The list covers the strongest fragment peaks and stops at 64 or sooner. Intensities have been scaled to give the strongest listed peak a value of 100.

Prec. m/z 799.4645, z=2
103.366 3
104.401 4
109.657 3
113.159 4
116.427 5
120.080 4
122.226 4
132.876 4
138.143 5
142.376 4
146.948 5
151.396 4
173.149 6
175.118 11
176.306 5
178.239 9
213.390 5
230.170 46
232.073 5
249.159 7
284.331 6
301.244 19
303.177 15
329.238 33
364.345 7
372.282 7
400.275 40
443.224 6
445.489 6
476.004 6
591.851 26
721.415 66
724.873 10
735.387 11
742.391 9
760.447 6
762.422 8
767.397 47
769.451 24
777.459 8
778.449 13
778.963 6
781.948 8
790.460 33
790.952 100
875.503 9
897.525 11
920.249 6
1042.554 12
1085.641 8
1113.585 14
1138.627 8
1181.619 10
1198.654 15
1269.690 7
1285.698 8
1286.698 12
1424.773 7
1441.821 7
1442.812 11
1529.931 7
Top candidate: (tmt)-VAPLGTELREGAR
Posterior probability: 90%
Could also be: none in contention
Formula: C66[13C]4H121N20[15N]O21; Calculated monoisotopic mass: 1596.9150 Da; Precursor mass error: -0.4 ppm; Backbone bonds with an ion: 5 of 12; Taxon: Felis catus; Residues the ladder does not order: P3-E7, L8-E10, G11-A12
Peak identities: {"y1": 175.118, "intact tag": 230.170, "a1": 301.244, "y3": 303.177, "b1": 329.238, "a2": 372.282, "b2": 400.275, "parent-H2O++": 790.460, "parent-NH3++": 790.952, "b7": 897.525, "y11-NH3": 1181.619, "y11": 1198.654, "y12": 1269.690}

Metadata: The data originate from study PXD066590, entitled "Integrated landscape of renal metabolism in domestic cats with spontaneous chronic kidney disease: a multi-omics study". Sample source (organism): Felis catus. Conditions of this sample: material: kidney cortex. Protease for the digest: trypsin. What were the spectra measured on? Orbitrap Fusion Lumos.